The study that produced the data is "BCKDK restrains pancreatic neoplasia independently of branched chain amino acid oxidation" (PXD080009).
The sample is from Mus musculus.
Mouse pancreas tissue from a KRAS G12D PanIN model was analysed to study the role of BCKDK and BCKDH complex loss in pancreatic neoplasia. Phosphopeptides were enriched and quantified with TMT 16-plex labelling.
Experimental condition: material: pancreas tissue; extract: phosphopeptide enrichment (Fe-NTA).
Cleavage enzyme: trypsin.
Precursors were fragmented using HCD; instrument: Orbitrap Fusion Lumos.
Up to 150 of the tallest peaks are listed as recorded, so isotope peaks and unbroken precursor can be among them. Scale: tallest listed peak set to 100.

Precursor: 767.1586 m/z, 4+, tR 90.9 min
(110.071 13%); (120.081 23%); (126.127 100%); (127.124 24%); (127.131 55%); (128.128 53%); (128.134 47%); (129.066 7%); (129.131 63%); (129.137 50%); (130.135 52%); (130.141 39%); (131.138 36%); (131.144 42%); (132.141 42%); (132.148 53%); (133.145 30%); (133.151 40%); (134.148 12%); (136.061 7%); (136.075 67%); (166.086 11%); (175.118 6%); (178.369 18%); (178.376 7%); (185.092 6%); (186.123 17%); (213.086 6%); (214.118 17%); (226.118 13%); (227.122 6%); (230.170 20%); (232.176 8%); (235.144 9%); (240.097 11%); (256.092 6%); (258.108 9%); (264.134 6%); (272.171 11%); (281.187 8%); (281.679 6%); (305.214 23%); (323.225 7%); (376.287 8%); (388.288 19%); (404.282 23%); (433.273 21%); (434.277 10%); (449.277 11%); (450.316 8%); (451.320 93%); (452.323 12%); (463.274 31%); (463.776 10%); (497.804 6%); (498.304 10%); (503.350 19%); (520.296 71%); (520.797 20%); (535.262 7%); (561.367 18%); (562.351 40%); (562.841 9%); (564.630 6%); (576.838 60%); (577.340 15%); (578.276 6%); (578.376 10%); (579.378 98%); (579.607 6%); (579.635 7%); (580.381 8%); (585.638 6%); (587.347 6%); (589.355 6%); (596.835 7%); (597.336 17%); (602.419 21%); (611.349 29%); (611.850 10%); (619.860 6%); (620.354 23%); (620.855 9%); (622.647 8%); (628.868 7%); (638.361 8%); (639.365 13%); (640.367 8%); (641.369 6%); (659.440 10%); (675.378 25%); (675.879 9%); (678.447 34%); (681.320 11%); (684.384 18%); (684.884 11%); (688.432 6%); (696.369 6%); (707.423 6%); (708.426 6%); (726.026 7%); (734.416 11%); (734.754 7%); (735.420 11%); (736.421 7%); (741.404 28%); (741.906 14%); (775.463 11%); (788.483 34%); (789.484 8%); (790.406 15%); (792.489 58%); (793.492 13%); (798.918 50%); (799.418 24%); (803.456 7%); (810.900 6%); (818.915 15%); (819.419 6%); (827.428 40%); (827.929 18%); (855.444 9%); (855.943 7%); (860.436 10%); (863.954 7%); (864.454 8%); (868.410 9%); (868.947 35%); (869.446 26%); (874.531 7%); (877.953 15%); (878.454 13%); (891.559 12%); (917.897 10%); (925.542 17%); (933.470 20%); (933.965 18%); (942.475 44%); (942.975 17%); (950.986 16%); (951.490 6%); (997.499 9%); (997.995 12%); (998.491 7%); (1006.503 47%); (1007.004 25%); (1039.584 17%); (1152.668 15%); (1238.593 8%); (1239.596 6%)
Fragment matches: 451.320 = y(1)+ +K[+304.2071], 579.378 = y(2)+ +Q, 678.447 = y(3)+ +V, 792.489 = y(4)+ +N, 891.559 = y(5)+ +V, 404.282 = b(1)+ +[+304.2071]-V, 503.350 = b(2)+ +V, 602.419 = b(3)+ +V, 659.440 = b(4)+ +G, 788.483 = b(5)+ +E, 925.542 = b(6)+ +H, 463.274 = b(6)++, 1039.584 = b(7)+ +N, 520.296 = b(7)++, 1152.668 = b(8)+ +L, 576.838 = b(8)++, 620.354 = b(9)++ +S, 684.384 = b(10)++ +Q, 741.404 = b(11)++ +N, 798.918 = b(12)++ +D, 827.428 = b(13)++ +G, 877.953 = b(14)++ +T, 942.475 = b(15)++ +E, 1006.503 = b(16)++ +Q, 561.367 = y(2)-H2O+, 562.351 = y(2)-NH3+, 281.679 = y(2)-NH3++, 775.463 = y(4)-NH3+, 874.531 = y(5)-NH3+, 611.349 = b(9)-H2O++, 675.378 = b(10)-H2O++, 790.406 = b(12)-NH3++, 818.915 = b(13)-NH3++, 868.947 = b(14)-H2O++, 933.470 = b(15)-H2O++, 997.499 = b(16)-H2O++, 997.995 = b(16)-NH3++, 376.287 = a(1)+, 186.123 = internal-VN-CO, 214.118 = internal-VN, 240.097 = internal-EQ-H2O, 258.108 = internal-EQ, 110.071 = immonium H, 136.075 = immonium Y, 305.214 = intact tag, 126.127 = reporter ion, 127.124 = reporter ion, 127.131 = reporter ion, 128.128 = reporter ion, 128.134 = reporter ion, 129.131 = reporter ion, 129.137 = reporter ion, 130.135 = reporter ion, 130.141 = reporter ion, 131.138 = reporter ion, 131.144 = reporter ion, 132.141 = reporter ion, 132.148 = reporter ion, 133.145 = reporter ion, 133.151 = reporter ion, 134.148 = reporter ion, 452.323 = y(1)+ isotope, 463.776 = b(6)++ isotope, 520.797 = b(7)++ isotope, 577.340 = b(8)++ isotope, 580.381 = y(2)+ isotope, 611.850 = b(9)-H2O++ isotope, 620.855 = b(9)++ isotope, 675.879 = b(10)-H2O++ isotope, 684.884 = b(10)++ isotope, 741.906 = b(11)++ isotope, 789.484 = b(5)+ isotope, 793.492 = y(4)+ isotope, 799.418 = b(12)++ isotope, 819.419 = b(13)-NH3++ isotope, 827.929 = b(13)++ isotope, 869.446 = b(14)-H2O++ isotope, 878.454 = b(14)++ isotope, 933.965 = b(15)-H2O++ isotope, 942.975 = b(15)++ isotope, 998.491 = b(16)-NH3++ isotope, 1007.004 = b(16)++ isotope
Best candidate: [+304.2071]-VVVGEHNLSQNDGTEQYVNVQK[+304.2071]
Est. probability: 99%
Molecular formula: C120[13C]14H215N33[15N]4O44
Share of listed intensity explained: 79%
Bond coverage: 21 of 21
From protein: Chymotrypsin-like elastase family member 1 (Cela1, Q91X79)
Protein positions: 81-102
Protein's organism: Mus musculus